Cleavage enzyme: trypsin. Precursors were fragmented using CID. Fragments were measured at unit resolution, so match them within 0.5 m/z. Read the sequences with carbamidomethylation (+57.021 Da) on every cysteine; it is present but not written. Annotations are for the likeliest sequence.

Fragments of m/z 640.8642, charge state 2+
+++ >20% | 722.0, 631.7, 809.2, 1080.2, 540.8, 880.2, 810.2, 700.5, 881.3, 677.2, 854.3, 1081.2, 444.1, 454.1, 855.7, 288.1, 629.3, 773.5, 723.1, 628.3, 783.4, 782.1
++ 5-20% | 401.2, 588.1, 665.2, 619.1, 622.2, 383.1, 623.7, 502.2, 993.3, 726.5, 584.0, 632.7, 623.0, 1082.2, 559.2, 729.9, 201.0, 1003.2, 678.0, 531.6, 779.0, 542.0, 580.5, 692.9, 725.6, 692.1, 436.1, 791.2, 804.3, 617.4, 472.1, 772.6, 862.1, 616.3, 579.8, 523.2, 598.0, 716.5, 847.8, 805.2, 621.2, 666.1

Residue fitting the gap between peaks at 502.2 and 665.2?
The two peaks differ by 163.0; this matches tyrosine (Y), residue mass 163.1.

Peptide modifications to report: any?
No.

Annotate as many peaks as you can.
y4: 502.2
y5: 665.2
y6: 722.0
y7: 809.2
y10: 1080.2
y10^2: 540.8
b2: 201.0
b5: 472.1
b6: 559.2
b7: 616.3
y7-H2O: 791.2
b5-H2O: 454.1
b7-H2O: 598.0
a5: 444.1
y2 or b3: 288.1
b4-H2O or y3-H2O: 383.1
y3 or b4: 401.2
b9-H2O or y8-H2O: 862.1
y8 or b9: 880.2
y9 or b10: 993.3
prec-H2O^2: 631.7
y5+i: 666.1
y6+i: 723.1
y10+i: 1081.2

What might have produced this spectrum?
TVSLASGYTLLR
Posterior probability: 99%

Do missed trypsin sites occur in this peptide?
Zero.

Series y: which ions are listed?
y4, y5, y6, y7 and y10.

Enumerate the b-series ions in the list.
b2, b5, b6 and b7.